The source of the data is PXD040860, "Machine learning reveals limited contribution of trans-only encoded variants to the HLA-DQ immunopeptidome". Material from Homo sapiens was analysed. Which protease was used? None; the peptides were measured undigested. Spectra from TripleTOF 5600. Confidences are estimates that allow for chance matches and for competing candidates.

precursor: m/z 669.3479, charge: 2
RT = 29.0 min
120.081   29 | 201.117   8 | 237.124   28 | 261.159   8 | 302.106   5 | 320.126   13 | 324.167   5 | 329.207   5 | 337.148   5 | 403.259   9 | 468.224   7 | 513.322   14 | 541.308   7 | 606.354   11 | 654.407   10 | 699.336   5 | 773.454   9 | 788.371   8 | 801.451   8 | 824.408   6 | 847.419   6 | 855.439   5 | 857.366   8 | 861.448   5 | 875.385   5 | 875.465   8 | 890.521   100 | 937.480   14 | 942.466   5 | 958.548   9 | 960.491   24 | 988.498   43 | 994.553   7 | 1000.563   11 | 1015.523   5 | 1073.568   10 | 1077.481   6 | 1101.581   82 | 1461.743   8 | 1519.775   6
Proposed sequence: DGFQPSRSIIFA [99%]
Mods: none; Explained intensity: 69%; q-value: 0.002; Protein: Transferrin receptor protein 1 (TFRC, P02786); Observed mass: 1336.681 Da; Stretches of unproven order: D1-F3, P5-R7, F11-A12
Interpreted peaks: y2+ (237.124), y8+ (890.521), b3+ (320.126), b7+ (788.371), b8+ (875.385), b9+ (988.498), b10+ (1101.581), y9-H2O+ (1000.563), b3-H2O+ (302.106), a8+ (847.419), a9+ (960.491), a10+ (1073.568), int(IF) (261.159), int(PSRSI) (541.308), int(PSRSII) (654.407), immonium F (120.081)